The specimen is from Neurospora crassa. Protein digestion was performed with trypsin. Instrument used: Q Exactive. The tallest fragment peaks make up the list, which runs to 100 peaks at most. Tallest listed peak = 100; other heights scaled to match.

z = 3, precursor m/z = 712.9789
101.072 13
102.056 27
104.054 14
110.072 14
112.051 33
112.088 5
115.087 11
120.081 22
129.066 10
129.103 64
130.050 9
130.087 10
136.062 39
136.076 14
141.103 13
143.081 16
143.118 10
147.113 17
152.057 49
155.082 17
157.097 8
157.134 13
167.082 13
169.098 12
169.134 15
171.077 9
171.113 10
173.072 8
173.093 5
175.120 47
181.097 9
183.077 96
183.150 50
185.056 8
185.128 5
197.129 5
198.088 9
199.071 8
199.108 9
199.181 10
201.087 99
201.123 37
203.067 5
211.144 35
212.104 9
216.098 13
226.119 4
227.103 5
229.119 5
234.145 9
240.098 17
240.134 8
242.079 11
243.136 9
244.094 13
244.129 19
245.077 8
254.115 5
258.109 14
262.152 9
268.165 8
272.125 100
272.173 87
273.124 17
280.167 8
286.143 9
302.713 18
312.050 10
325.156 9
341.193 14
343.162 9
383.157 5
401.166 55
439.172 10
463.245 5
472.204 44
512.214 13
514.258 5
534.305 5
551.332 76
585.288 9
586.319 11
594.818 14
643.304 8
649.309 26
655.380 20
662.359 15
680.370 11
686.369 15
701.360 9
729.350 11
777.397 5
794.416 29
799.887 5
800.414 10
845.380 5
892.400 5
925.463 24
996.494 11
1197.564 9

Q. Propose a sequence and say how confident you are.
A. [Acetyl]-SAAEAIEQSNAMNEPIS[Phospho]PR
Match confidence: 0.99

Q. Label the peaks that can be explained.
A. 101.072: immonium Q | 102.056: a1 | 104.054: immonium M | 112.088: immonium R-NH3 | 115.087: internal-AA-CO | 130.050: b1 | 143.081: internal-AA | 157.134: internal-AI-CO | 173.093: a2 | 175.120: y1 | 183.077: b2-H2O | 183.150: internal-PI-CO | 185.128: internal-AI | 198.088: internal-QS-H2O | 199.108: internal-EP-CO | 201.087: b2 | 211.144: internal-PI | 216.098: internal-QS | 227.103: internal-EP | 240.098: internal-EQ-H2O | 243.136: internal-IE | 244.094: internal-NE | 244.129: a3 | 254.115: b3-H2O | 258.109: internal-EQ | 272.125: b3 | 272.173: y2 | 325.156: y5^2+ | 341.193: y3-H3PO4 | 343.162: internal-AAEA | 383.157: b4-H2O | 401.166: b4 | 439.172: y3 | 472.204: b5 | 512.214: y8^2+ | 551.332: y5-H3PO4 | 585.288: b6 | 649.309: y5 | 680.370: y6-H3PO4 | 794.416: y7-H3PO4 | 892.400: y7 | 925.463: y8-H3PO4 | 996.494: y9-H3PO4 | 1197.564: y11-H3PO4

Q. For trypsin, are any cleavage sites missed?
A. Missed cleavages: none.

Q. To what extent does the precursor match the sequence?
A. The calculated m/z equals 712.9804; accordingly, the error equals -2.1 ppm.

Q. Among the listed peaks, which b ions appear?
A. b1, b2, b3, b4, b5 and b6.

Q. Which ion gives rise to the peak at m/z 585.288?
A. It is b6 at m/z 585.288: the first 6 residues (SAAEAI), charge 1+.